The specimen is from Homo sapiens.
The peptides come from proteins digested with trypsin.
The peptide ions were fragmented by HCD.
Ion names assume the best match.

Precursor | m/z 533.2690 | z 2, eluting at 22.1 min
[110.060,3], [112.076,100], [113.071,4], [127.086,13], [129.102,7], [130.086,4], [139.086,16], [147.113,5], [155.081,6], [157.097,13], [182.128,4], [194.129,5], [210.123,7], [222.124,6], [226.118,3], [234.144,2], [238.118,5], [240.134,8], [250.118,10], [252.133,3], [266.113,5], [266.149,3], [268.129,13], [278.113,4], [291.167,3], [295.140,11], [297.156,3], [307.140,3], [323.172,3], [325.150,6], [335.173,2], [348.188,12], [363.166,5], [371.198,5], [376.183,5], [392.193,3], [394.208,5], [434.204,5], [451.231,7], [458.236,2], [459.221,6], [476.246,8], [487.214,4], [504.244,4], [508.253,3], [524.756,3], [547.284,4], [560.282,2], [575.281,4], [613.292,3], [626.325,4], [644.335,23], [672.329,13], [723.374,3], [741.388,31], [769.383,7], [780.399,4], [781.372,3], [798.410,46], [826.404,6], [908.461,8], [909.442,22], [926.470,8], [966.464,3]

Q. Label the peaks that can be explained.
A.
147.11 → y(1)+ +K
234.14 → y(2)+ +S
291.17 → y(3)+ +G
348.19 → y(4)+ +G
476.25 → y(5)+ +Q
547.28 → y(6)+ +A
644.34 → y(7)+ +P
741.39 → y(8)+ +P
371.20 → y(8)++
798.41 → y(9)+ +G
926.47 → y(10)+ +Q
268.13 → b(2)+ +(ac)-PQ
325.15 → b(3)+ +G
129.10 → y(1)-H2O+
130.09 → y(1)-NH3+
458.24 → y(5)-H2O+
459.22 → y(5)-NH3+
626.33 → y(7)-H2O+
723.37 → y(8)-H2O+
780.40 → y(9)-H2O+
908.46 → y(10)-H2O+
909.44 → y(10)-NH3+
250.12 → b(2)-H2O+
307.14 → b(3)-H2O+
112.08 → a(1)+
240.13 → a(2)+
297.16 → a(3)+
524.76 → parent-NH3++
127.09 → internal GP-CO
155.08 → internal GP
252.13 → internal GPP
266.15 → internal PPA
323.17 → internal GPPA
394.21 → internal PPAQ
451.23 → internal PPAQG
508.25 → internal PPAQGG

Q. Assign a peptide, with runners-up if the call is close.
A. (ac)-PQGPPAQGGSK
Confidence: 0.99
Not ruled out: none close